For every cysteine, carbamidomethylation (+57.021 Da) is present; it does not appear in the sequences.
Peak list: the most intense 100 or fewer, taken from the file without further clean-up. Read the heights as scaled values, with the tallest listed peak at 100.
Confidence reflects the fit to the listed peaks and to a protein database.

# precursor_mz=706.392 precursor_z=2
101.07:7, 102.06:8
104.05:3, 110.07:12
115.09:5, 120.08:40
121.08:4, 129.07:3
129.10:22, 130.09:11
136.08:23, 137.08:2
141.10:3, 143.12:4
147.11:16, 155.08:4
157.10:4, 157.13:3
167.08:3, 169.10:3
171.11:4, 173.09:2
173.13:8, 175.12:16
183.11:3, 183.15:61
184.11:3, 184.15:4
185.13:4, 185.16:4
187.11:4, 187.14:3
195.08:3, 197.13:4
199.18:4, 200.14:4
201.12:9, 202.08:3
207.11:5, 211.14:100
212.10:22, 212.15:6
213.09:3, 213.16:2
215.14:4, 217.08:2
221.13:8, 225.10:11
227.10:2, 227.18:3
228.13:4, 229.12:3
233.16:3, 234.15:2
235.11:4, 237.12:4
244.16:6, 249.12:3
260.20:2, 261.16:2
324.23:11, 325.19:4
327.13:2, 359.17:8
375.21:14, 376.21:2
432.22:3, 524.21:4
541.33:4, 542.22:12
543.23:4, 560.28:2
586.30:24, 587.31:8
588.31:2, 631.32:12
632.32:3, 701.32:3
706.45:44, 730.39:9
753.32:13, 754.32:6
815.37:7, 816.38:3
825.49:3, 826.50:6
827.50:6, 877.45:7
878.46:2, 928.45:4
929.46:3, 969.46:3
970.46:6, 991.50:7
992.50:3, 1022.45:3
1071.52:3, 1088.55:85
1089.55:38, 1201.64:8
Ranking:
1) PIIPNFVAQGAER - 99%
Modifications: none
Matched intensity: 56%
Precursor neutral mass: 1410.769 Da
Order not shown by the fragments: P1-I2, A11-E12
Assignments: imm(Q) = 101.07, imm(E) = 102.06, imm(F) = 120.08, imm(F)+i = 121.08, internal GA = 129.07, internal VA-CO = 143.12, internal VA = 171.11, y1 = 175.12, a2 = 183.15, internal PN-CO = 184.11, a2+i = 184.15, internal II-CO = 199.18, b2 = 211.14, internal PN = 212.10, b2+i = 212.15, internal II = 227.18, b3 = 324.23, internal IPN = 325.19, internal PNF = 359.17, y3 = 375.21, y3+i = 376.21, y4 = 432.22, y5 = 560.28, y6 = 631.32, y6+i = 632.32, y7 = 730.39, y8 = 877.45, y8+i = 878.46, y9 = 991.50, y9+i = 992.50, y10-NH3 = 1071.52, y10 = 1088.55, y10+i = 1089.55, y11 = 1201.64

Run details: This sample is of Homo sapiens origin. Sample details: material: cell line; strain: COV318. The proteins underwent trypsin digestion. Fragmented using HCD.